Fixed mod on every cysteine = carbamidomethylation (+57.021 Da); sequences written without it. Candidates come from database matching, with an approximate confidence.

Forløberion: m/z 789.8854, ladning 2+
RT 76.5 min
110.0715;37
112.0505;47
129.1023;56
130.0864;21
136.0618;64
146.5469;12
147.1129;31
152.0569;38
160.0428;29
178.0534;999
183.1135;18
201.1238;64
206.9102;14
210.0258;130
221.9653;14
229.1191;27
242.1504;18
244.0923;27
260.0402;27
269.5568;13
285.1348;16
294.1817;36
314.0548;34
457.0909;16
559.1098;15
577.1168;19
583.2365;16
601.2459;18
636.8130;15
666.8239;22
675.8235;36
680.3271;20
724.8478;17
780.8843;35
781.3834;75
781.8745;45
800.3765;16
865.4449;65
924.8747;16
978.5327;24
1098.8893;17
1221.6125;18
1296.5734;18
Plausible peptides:
1) EVENELGKEEQFK	very high
Modified residues: none; Elemental formula: C68H107N17O26; Calculated mass: 1577.7573 Da; Precursor mass error: -0.7 ppm; Matched intensity: 25%; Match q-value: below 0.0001; Source protein: Oligopeptidase F (SAV1000, A0A0H3JQU5); Location: 37-49; Taxon: Staphylococcus aureus; Observed mass: 1577.756 Da
Peak identities:
147.11 y(1) +K
294.18 y(2) +F
680.33 y(5) +EEQ
865.44 y(7) +GK
978.53 y(8) +L
1221.61 y(10) +NE
675.82 y(11)^2 +E
229.12 b(2) +EV
601.25 b(5) +ENE
129.10 y(1)-H2O
130.09 y(1)-NH3
666.82 y(11)-H2O^2
583.24 b(5)-H2O
201.12 a(2)
780.88 p-H2O^2
781.38 p-NH3^2

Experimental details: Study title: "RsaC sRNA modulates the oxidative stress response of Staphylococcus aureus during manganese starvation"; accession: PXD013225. The sample originates from Staphylococcus aureus. Conditions of this sample: material: cytoplasmic proteins; method: label-free nanoLC-MS/MS. The proteins had been digested by trypsin.